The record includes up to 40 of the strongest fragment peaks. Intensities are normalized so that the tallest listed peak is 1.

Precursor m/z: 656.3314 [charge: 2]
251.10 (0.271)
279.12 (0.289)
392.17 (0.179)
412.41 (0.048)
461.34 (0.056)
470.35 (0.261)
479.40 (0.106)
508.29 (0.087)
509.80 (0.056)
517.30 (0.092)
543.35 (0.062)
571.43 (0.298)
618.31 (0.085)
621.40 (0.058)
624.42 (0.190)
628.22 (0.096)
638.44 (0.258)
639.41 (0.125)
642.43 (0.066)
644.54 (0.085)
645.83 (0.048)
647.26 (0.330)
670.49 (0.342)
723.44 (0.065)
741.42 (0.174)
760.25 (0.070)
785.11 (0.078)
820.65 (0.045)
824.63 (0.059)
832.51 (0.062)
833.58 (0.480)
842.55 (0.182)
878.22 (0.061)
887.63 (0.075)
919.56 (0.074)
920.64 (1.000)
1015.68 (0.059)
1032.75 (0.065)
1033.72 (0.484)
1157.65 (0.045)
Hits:
#1 DYLSYVTSLDK[+8.0142] - very strong
Formula: C53[13C]6H90N10[15N]2O21; Calculated mass: 1310.6485 Da; Mass error: -0.2 ppm; Stretches of unproven order: D1-Y2, S8-D10
Fragment annotation: a2 (251.10), b2 (279.12), b3 (392.17), b4-H2O (461.34), y4 (470.35), b4 (479.40), y9^2+ (517.30), y5 (571.43), b5-H2O (624.42), b5 (642.43), parent-H2O^2+ (647.26), y6 (670.49), b6-H2O (723.44), b6 (741.42), b7-H2O (824.63), y7 (833.58), b7 (842.55), y8 (920.64), y9-H2O (1015.68), y9 (1033.72), b10 (1157.65)

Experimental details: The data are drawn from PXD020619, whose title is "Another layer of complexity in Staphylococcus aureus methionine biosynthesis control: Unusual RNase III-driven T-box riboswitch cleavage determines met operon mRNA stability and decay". Organism(s): Staphylococcus aureus subsp. aureus str. Newman. Cleaved with trypsin. Fragmentation used: CID. Fragments were measured at unit resolution, so match them within 0.5 m/z.